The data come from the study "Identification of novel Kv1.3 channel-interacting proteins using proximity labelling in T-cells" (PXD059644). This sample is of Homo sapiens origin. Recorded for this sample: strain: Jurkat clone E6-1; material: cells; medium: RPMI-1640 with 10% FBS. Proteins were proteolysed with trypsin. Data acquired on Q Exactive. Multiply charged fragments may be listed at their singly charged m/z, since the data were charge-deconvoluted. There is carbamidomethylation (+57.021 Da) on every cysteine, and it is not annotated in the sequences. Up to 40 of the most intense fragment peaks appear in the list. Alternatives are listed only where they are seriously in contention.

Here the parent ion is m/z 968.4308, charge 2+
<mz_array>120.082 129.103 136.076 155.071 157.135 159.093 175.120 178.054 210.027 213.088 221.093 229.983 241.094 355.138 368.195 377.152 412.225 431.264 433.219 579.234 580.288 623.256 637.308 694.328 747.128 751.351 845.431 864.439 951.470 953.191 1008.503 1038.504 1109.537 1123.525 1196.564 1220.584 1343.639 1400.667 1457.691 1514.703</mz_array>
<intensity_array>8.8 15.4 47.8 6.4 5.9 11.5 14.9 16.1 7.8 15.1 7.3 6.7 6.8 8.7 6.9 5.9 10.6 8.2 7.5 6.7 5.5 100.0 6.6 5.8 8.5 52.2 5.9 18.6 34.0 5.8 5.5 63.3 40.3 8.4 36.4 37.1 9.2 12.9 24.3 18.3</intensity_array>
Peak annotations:
y1: 175.12
y5: 433.22
y6: 580.29
y7: 637.31
y8: 694.33
y9: 751.35
y10: 864.44
y11: 951.47
y12: 1038.50
y13: 1109.54
y14: 1196.56
y15: 1343.64
y16: 1400.67
y17: 1457.69
y18: 1514.70
b2: 221.09
imm F: 120.08
imm Y: 136.08
Best candidate: YGGGSGGGFSASSLGGGFGGGSR
Confidence: 0.99
Next best: none
Calculated monoisotopic mass: 1934.8507 Da
Error: -1.9 ppm
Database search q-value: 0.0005
Measured neutral mass: 1934.847 Da
Peptide ends: one end was not made by the enzyme